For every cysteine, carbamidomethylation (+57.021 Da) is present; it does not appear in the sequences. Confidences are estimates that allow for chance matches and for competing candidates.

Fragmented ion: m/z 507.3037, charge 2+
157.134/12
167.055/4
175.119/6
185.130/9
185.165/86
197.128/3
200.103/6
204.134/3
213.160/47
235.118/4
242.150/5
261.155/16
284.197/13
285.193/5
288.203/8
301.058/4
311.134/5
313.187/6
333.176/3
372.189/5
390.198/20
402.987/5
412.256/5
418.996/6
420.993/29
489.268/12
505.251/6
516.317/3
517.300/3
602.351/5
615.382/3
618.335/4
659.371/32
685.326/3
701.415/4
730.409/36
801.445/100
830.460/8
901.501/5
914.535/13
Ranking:
1. VLAAGLVEGGK (99%)
Modifications: none; Elemental formula: C45H80N12O14; Calculated mass: 1012.5917 Da; Share of listed intensity explained: 78%; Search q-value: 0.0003; Neutral mass: 1012.593 Da; Cleavage: one end was not made by the enzyme
Assignments: 204.134 [y(2)], 261.155 [y(3)], 390.198 [y(4)], 489.268 [y(5)], 602.351 [y(6)], 659.371 [y(7)], 730.409 [y(8)], 801.445 [y(9)], 914.535 [y(10)], 213.160 [b(2)], 284.197 [b(3)], 412.256 [b(5)], 372.189 [y(4)-18], 185.165 [a(2)], 157.134 [internal-LA-28], 185.130 [internal-LA], 200.103 [internal-AAG], 242.150 [internal-AGL], 313.187 [internal-LAAG]

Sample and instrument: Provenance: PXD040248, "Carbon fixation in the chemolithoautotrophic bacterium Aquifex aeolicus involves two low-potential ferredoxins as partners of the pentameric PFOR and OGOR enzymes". Sample source (organism): Aquifex aeolicus. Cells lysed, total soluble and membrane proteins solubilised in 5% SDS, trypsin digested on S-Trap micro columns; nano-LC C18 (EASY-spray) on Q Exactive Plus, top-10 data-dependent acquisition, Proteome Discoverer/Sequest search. Experimental condition: strain: VF5; material: cells; medium: SME mineral medium with thiosulfate under H2/CO2; time: late exponential phase; extract: total protein extract (5% SDS), S-Trap digestion. Protease for the digest: trypsin. Fragmentation was carried out by HCD.